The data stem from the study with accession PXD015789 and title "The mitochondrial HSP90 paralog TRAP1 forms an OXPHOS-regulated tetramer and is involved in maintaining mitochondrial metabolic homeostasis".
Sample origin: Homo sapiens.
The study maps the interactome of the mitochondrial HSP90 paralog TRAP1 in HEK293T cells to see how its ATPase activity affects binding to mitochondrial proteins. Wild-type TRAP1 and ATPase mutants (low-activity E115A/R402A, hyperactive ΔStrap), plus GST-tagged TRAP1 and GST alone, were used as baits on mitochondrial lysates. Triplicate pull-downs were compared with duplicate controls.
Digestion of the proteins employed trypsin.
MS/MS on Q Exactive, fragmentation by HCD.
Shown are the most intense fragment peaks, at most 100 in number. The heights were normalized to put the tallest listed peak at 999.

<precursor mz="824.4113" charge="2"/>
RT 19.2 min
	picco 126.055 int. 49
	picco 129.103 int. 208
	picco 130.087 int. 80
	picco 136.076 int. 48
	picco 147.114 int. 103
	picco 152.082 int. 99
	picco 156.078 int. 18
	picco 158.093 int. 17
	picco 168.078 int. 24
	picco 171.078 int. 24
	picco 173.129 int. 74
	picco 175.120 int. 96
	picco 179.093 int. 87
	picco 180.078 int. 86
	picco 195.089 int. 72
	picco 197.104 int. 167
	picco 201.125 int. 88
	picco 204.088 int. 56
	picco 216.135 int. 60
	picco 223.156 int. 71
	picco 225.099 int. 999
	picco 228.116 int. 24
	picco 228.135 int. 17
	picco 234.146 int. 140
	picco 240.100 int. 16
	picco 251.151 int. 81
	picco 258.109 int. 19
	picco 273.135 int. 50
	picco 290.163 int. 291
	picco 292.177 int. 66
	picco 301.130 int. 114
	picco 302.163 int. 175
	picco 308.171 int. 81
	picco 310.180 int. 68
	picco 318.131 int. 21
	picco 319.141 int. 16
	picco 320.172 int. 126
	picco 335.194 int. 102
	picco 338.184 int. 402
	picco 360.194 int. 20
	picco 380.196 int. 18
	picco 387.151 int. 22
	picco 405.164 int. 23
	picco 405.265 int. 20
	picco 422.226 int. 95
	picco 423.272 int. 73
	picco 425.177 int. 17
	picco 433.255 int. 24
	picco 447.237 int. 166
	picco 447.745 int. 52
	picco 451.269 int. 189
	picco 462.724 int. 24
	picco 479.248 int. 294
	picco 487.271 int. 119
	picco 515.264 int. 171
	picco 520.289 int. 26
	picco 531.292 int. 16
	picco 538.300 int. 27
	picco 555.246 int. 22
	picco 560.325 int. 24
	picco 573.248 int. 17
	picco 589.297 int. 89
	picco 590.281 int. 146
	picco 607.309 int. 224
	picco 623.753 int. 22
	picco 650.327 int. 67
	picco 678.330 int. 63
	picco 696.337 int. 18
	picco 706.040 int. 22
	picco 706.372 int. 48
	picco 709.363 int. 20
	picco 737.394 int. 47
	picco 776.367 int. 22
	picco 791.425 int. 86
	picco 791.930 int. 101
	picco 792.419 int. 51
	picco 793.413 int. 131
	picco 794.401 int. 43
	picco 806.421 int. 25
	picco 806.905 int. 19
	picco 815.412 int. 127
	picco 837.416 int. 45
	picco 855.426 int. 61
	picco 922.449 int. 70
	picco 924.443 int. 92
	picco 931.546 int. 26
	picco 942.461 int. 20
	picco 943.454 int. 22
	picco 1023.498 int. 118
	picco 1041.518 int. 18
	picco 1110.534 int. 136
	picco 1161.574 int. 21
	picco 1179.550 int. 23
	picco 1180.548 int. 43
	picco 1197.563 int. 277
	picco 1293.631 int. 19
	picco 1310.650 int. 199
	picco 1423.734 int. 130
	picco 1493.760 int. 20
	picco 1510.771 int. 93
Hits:
- HSIISSTESVQGSTSK | 0.99
Modifications: none; Mass error: -1.9 ppm; Protein: Heat shock protein 75 kDa, mitochondrial (TRAP1, Q12931); Position in protein: 72-87; Cleavage: one end was not made by the enzyme
Annotated peaks:
129.103: y1-H2O
130.087: y1-NH3
147.114: y1
173.129: internal SI-CO
197.104: a2
201.125: internal SI
216.135: y2-H2O
225.099: b2
228.135: internal VQ
234.146: y2
318.131: internal STE
320.172: b3-H2O
335.194: y3
338.184: b3
405.164: internal SSTE
422.226: y4
423.272: a4
433.255: b4-H2O
451.269: b4
462.724: b9-H2O++
479.248: y5
520.289: b5-H2O
538.300: b5
589.297: y6-H2O
590.281: y6-NH3
607.309: y6
706.372: y7
793.413: y8
815.412: precursor-H2O++
837.416: b8-H2O
855.426: b8
922.449: y9
924.443: b9-H2O
942.461: b9
1023.498: y10
1041.518: b10
1110.534: y11
1179.550: y12-H2O
1180.548: y12-NH3
1197.563: y12
1293.631: y13-NH3
1310.650: y13
1423.734: y14
1510.771: y15